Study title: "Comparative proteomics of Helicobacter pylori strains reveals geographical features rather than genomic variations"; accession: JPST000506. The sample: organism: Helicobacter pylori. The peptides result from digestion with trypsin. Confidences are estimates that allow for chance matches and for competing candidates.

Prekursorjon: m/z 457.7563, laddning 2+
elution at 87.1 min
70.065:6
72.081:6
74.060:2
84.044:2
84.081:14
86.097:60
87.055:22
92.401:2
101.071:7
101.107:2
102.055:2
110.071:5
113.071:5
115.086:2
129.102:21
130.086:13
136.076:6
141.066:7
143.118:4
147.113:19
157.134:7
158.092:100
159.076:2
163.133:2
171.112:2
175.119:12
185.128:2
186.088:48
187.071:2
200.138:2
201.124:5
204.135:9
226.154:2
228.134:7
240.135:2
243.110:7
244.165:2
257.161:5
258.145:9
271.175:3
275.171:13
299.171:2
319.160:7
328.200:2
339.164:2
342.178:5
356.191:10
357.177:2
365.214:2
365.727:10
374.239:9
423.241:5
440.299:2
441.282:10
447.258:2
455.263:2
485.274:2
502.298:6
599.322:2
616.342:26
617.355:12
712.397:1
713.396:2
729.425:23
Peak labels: y_1 at 147.113 | y_3 at 374.239 | y_4 at 502.298 | y_5 at 616.342 | y_6 at 729.425 | y_6++ at 365.214 | b_1 at 186.088 | b_2 at 299.171 | y_1-H2O at 129.102 | y_1-NH3 at 130.086 | y_4-NH3 at 485.274 | y_6-NH3 at 712.397 | a_1 at 158.092 | a_2 at 271.175 | int. LN-CO at 200.138 | int. LN at 228.134 | int. NQ at 243.110 | int. LNQ at 356.191 | Imm-Q-NH3 at 84.044 | Imm-K-NH3 at 84.081 | Imm-L/I at 86.097 | Imm-N at 87.055 | Imm-Q at 101.071 | Imm-K at 101.107
Candidate: [Carbamidomethyl]-QLNQINK, 65% or [Carbamidomethyl]-QNLQINK, 10% or something else, 25%
Two adjacent residues could be the other way round.
Observed mass: 913.498 Da